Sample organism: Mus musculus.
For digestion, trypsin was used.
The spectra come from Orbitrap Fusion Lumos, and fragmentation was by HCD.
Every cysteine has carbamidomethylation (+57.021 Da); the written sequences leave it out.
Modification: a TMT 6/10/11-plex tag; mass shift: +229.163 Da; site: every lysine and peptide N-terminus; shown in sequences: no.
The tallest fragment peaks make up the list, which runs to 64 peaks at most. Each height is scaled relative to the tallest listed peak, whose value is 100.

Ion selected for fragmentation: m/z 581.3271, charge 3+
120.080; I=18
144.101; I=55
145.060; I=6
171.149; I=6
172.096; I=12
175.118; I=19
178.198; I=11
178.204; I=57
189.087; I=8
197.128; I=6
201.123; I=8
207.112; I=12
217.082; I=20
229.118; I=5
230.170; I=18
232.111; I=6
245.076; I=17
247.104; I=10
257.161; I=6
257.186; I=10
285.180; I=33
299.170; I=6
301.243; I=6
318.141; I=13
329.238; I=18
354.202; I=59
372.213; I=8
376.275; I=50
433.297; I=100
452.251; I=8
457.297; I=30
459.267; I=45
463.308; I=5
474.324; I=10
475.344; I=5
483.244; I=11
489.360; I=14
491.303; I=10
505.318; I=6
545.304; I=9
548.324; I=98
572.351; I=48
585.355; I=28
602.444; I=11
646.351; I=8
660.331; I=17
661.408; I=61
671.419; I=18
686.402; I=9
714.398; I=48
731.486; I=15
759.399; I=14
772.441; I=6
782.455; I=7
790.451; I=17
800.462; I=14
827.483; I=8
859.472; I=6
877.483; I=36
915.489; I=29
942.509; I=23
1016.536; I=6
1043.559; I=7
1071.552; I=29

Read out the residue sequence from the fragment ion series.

Since the precursor at m/z 581.3271 has charge 3+, its neutral mass is 1740.959 Da.

We read the y series from the C-terminus, starting from water plus a proton (19.018):
y1 175.118: +156.100 = R
y ion 459.267: +284.149 = a gap, perhaps Q + R
y ion 572.351: +113.084 = L/I
y ion 671.419: +99.068 = V
y ion 800.462: +129.043 = E
y ion 915.489: +115.027 = D
Beyond the last y ion, up to the whole peptide (MH+): 826.48 = a stretch of undetermined residues

b series, N-terminal residue first, counted from a proton (1.007):
b1 329.238: +328.231 = V with the terminal +229.16
b2 457.297: +128.059 = Q
b3 585.355: +128.058 = Q
b4 714.398: +129.043 = E
b5 827.483: +113.085 = L/I
b6 942.509: +115.026 = D
b7 1071.552: +129.043 = E

The steps fix VQQELDEVL[284.149]R, where a mass stands for residues that they leave open. I and L are not distinguished.

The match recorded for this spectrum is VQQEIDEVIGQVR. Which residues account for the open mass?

284.149: GQV, 284.148 by calculation
The whole peptide comes to 1740.957 Da, against 1740.959 measured.

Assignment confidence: near certain
Marked peaks: {"y1": 175.118, "whole tag": 230.170, "y2-NH3": 257.161, "int(IGQ)": 299.170, "a1": 301.243, "b1": 329.238, "b2": 457.297, "y4": 459.267, "y5": 572.351, "b3": 585.355, "y6": 671.419, "a4": 686.402, "b4": 714.398, "y7-H2O": 782.455, "y7": 800.462, "b5": 827.483, "y8": 915.489, "b6": 942.509, "a7": 1043.559, "b7": 1071.552}